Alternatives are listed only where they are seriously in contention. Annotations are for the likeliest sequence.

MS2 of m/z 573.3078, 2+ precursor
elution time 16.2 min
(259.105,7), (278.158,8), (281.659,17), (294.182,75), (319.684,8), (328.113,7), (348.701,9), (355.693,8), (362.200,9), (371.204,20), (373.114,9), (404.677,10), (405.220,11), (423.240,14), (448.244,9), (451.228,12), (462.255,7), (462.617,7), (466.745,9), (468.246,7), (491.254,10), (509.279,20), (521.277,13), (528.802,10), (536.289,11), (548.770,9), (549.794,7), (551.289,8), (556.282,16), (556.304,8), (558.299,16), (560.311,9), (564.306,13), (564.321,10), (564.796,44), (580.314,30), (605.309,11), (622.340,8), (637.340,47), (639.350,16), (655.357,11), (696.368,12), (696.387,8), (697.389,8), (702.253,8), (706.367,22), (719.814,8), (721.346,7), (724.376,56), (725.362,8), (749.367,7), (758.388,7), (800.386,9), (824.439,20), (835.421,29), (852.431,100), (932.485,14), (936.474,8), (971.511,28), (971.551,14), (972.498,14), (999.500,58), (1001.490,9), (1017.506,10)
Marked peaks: 294.182 is y2 +FK | 835.421 is y8 | 932.485 is y9 +P | 466.745 is y9++ | 509.279 is b4 | 580.314 is b5 +A | 637.340 is b6 +G | 724.376 is b7 +S | 852.431 is b8 +Q | 999.500 is b9 +F | 405.220 is y3-NH3 | 491.254 is y4-H2O | 721.346 is y7-NH3 | 281.659 is b5-H2O++ | 706.367 is b7-H2O | 824.439 is a8 | 971.511 is a9 | 564.306 is parent-H2O++ | 564.796 is parent-NH3++
ID: [Carbamidomethyl]-RPPTAGSQFK, 90%
Mods: carbamidomethylation on the N-terminus | Formula: C50H80N16O15 | Theoretical neutral mass: 1144.5989 Da | Order taken from the database: P3-T4

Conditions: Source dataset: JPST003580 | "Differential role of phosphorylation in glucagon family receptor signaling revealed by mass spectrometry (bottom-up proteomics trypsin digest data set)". Biological source: Homo sapiens. The sample: strain: FreeStyle 293-F; material: cells; treatment: vehicle (DMSO); time: 10 min. The proteins had been digested by trypsin.